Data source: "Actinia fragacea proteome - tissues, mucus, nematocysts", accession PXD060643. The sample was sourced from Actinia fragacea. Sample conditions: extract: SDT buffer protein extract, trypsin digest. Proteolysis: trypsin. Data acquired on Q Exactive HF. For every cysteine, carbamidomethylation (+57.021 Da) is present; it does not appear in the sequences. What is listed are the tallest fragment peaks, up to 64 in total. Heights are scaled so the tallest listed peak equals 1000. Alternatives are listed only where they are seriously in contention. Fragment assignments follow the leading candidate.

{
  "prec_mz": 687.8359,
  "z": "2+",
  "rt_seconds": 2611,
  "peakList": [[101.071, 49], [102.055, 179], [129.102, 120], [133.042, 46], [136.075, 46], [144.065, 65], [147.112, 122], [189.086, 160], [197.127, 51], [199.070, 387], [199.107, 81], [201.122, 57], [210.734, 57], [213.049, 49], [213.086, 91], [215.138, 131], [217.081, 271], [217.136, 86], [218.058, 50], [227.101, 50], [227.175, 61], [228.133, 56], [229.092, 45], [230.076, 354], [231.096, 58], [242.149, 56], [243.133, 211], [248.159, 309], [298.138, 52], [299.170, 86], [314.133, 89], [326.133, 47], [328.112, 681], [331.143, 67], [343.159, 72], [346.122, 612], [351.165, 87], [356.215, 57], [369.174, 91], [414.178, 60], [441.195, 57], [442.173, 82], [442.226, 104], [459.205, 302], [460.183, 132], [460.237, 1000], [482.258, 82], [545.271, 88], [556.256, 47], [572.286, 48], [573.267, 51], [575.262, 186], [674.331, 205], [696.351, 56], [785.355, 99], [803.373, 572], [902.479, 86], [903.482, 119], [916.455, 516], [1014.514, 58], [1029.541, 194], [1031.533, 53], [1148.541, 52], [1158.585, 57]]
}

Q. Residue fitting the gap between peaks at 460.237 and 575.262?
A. With a residue mass of 115.027, aspartate (D) matches the gap of 115.025.

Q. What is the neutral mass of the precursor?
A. The expression (m/z − 1.00728) × 2 evaluates to 1373.657 Da.

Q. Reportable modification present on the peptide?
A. No, none.

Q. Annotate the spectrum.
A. 147.112 is y1, 248.159 is y2, 460.237 is y4, 575.262 is y5, 674.331 is y6, 803.373 is y7, 916.455 is y8, 1029.541 is y9, 1158.585 is y10, 217.081 is b2, 346.122 is b3, 459.205 is b4, 572.286 is b5, 129.102 is y1-H2O, 442.226 is y4-H2O, 785.355 is y7-H2O, 199.070 is b2-H2O, 328.112 is b3-H2O, 441.195 is b4-H2O, 189.086 is a2, 213.086 is int DP, 215.138 is int EL-CO, 227.175 is int LI, 231.096 is int TE, 243.133 is int EL, 314.133 is int PDT, 356.215 is int ELI, 102.055 is E immonium

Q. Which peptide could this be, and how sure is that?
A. DTELIEVDPDTK [0.99]